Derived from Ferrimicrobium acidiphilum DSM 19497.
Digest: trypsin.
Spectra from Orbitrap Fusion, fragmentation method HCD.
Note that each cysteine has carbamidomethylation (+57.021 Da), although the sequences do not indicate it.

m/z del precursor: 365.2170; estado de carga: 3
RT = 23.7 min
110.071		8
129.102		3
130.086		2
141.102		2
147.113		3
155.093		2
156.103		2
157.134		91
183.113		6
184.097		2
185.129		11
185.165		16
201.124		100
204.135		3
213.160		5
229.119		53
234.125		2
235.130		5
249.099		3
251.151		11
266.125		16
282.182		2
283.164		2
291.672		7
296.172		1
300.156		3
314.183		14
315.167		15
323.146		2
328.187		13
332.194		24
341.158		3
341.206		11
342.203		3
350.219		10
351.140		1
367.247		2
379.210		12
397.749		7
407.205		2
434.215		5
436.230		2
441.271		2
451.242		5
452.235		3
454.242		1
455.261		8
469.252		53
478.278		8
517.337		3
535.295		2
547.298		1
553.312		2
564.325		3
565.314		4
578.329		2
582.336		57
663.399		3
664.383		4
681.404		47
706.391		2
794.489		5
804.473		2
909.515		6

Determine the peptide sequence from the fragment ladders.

The precursor sits at m/z 365.2170 with charge 3+, so the neutral mass is 1092.629 Da.

y fragments, read from the C-terminus, starting with one water and one proton (19.018):
y1 147.113: +128.095 = K
y2 204.135: +57.022 = G
y3 332.194: +128.059 = Q
y4 469.252: +137.058 = H
y5 582.336: +113.084 = L/I
y6 681.404: +99.068 = V
y7 794.489: +113.085 = L/I
y8 909.515: +115.026 = D
Remaining mass between the last y ion and MH+: 184.12 = a gap consistent with A + L/I

b series (read from the N-terminus; start 1.007, a proton):
b2 185.129: +184.122 = a gap consistent with A + L/I
b3 300.156: +115.027 = D

Result: <gap 184.122>DLVLHQGK, incomplete where a mass is shown. Mass does not tell L from I, so L stands for either.

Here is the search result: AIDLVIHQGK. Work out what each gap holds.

The gap of 184.122 is AI, calculated 184.121.
Its calculated mass is 1092.629 Da, and the precursor gives 1092.629.

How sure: almost certain, 99%
Assignments:
201.12,internal-ID-CO
157.13,a2
582.34,y5
229.12,internal-ID
469.25,y4
681.40,y6
332.19,y3
266.13,internal-HQ
185.17,internal-LV-CO
315.17,y3-NH3
314.18,y3-H2O
328.19,internal-DLV
379.21,internal-IHQ
341.21,y6^2+
251.15,internal-IH
185.13,b2
350.22,internal-VIH
455.26,y8^2+
110.07,imm. H
478.28,internal-VIHQ
397.75,y7^2+
291.67,y5^2+
909.52,y8
794.49,y7
451.24,y4-H2O
213.16,internal-LV
235.13,y4^2+
664.38,y6-NH3
565.31,y5-NH3
300.16,b3
204.14,y2
342.20,internal-IDL
129.10,y1-H2O
147.11,y1
436.23,internal-IHQG
323.15,internal-HQG
130.09,y1-NH3
441.27,internal-IDLV